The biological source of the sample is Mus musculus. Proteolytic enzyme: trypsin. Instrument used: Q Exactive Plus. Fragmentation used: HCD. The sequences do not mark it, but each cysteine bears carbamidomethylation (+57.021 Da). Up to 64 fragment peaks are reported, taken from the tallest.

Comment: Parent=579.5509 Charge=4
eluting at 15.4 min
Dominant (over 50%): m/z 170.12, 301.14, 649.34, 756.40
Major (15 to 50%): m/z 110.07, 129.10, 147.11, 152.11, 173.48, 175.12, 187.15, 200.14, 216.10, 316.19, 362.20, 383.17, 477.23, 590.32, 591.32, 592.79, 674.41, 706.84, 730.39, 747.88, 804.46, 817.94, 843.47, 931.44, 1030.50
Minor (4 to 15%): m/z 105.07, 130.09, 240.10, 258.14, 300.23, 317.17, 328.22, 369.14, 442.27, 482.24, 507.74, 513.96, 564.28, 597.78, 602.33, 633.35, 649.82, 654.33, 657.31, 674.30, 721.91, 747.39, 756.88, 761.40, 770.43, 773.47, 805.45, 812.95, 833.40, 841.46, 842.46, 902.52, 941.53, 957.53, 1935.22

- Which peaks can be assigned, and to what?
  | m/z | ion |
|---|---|
| 147.11 | y1+ +K |
| 362.20 | y3+ +SQ |
| 477.23 | y4+ +D |
| 590.32 | y5+ +I |
| 804.46 | y6+ +K(hib) |
| 761.40 | y14++ |
| 657.31 | b7+ |
| 931.44 | b9+ +HH |
| 1030.50 | b10+ +V |
| 564.28 | b11++ +P |
| 592.79 | b12++ +G |
| 649.82 | b14++ +GG |
| 706.84 | b15++ +N |
| 130.09 | y1-NH3+ |
| 258.14 | y2-NH3+ |
| 129.10 | a2+ |
| 383.17 | int. PGGGN |
| 482.24 | int. PGGGNV |
| 110.07 | imm. H |

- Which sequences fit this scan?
  1. VGSLDNAHHVPGGGNVK(hib)IDSQK | 90%

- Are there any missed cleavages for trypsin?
  Zero missed sites.

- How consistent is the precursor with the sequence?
  Calculated m/z: 579.5489; error: +3.4 ppm.